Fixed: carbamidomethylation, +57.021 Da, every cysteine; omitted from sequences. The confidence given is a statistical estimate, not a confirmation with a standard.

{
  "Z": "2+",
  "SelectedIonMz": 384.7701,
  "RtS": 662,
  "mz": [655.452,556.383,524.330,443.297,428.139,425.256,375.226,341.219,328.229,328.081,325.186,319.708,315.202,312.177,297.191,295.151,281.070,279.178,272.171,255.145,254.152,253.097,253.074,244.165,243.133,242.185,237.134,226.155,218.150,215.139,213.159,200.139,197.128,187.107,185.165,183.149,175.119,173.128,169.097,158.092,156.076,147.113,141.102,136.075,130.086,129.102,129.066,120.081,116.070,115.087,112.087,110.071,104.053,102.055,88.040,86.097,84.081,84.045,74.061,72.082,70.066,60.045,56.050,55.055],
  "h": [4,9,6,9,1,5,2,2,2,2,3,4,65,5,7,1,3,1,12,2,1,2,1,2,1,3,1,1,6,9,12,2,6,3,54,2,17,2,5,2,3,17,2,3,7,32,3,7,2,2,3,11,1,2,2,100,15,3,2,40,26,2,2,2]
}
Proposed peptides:
1. LVIKPAK 0.99
Mass error: -1.6 ppm; Explained intensity: 74%; Cleavages seen: 6 of 6; From protein: Hepatitis A virus cellular receptor 2 (HAVCR2, Q8TDQ0); Residues whose order the peaks leave open: none
Assignments:
147.113: y1
218.150: y2
315.202: y3
443.297: y4
556.383: y5
655.452: y6
328.229: y6++
213.159: b2
129.102: y1-H2O
130.086: y1-NH3
200.139: y2-H2O
297.191: y3-H2O
185.165: a2
141.102: int. PA-CO
169.097: int. PA
226.155: int. KP
242.185: int. IK
70.066: Imm-P
72.082: Imm-V
84.081: Imm-K-NH3
86.097: Imm-L/I

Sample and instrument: The sample comes from Homo sapiens. Formulations dissolved in 50 mM TEAB, reduced with DTT, alkylated with iodoacetamide, trypsin-digested overnight; LC-MS/MS on a Q Exactive. Enzymatic digestion was performed using trypsin. Run on Q Exactive, fragmented with HCD.